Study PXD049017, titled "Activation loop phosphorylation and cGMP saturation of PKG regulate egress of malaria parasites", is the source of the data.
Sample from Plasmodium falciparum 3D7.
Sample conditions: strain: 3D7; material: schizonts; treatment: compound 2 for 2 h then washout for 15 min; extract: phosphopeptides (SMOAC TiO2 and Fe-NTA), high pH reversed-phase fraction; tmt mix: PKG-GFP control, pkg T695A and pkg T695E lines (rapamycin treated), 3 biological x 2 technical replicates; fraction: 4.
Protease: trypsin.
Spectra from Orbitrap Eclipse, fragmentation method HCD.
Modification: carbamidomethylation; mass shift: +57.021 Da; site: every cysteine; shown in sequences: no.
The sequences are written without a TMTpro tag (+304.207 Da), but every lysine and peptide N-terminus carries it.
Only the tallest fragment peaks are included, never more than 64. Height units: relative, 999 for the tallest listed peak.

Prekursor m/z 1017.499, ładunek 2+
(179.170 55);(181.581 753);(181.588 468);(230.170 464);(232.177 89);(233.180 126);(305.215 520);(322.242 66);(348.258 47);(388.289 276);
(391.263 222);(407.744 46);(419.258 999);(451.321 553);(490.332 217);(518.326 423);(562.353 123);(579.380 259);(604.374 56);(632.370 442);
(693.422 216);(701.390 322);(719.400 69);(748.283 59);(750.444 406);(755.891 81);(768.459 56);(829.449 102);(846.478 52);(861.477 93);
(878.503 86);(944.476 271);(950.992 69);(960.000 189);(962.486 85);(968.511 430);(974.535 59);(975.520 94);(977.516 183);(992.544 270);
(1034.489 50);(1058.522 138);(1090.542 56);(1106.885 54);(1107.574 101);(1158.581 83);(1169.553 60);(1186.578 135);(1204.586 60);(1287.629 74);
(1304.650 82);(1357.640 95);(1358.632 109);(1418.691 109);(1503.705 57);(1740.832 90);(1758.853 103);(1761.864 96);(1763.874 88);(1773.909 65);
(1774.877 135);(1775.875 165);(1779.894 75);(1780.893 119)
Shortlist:
  NVNS[Phospho]QDNQGNQK - secure
PTMs: phosphorylation on S4
Explained intensity: 60%
Bond coverage: 10 of 11
Protein match: ATP-dependent RNA helicase DHX57, putative (PF3D7_0310500, O77360)
Position in protein: 2048-2059
Neutral mass: 2032.983 Da
Stretches of unproven order: S4-Q5
Annotation: intact tag 305.215, a1 391.263, b1 419.258, y1 451.321, a2 490.332, b2 518.326, y2-17 562.353, y2 579.380, a3 604.374, b3 632.370, y3 693.422, b4-98 701.390, y4 750.444, b5-98 829.449, y5-17 861.477, y5 878.503, b6-98 944.476, precursor-98^2+ 968.511, y6-17 975.520, y6 992.544, b7-98 1058.522, y7-17 1090.542, y7 1107.574, b8-98 1186.578, y9-98 1304.650, b10-98 1357.640, b10-98 M+1 1358.632, y10-98 1418.691